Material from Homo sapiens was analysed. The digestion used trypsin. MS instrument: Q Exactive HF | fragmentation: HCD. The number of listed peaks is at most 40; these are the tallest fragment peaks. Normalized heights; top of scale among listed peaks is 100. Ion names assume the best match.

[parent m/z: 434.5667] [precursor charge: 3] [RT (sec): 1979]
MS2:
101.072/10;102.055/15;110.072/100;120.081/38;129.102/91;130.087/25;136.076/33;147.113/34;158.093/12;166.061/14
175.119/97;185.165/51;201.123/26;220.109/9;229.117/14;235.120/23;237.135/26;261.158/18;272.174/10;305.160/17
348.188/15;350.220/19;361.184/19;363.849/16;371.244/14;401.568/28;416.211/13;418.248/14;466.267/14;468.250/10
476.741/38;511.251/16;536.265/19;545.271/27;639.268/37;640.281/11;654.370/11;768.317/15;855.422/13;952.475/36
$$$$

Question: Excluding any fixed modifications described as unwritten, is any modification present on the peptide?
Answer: No, none.

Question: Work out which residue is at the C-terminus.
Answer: K (lysine).

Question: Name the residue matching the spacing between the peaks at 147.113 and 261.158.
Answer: The gap is 114.045, which matches asparagine (N), residue mass 114.043.

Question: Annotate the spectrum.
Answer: y1 147.113, y2 261.158, y3 348.188, y4 511.251, y7 855.422, y8 952.475, y8 2+ 476.741, y9 2+ 545.271, y9 3+ 363.849, b3 350.220, y1-H2O 129.102, y1-NH3 130.087, y9-H2O 2+ 536.265, a2 185.165, internal HP 235.120, internal VH 237.135, Imm-H 110.072, Imm-Y 136.076

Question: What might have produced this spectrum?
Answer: LVHPTDKYSNK
Match probability: 99%
Close rivals: none close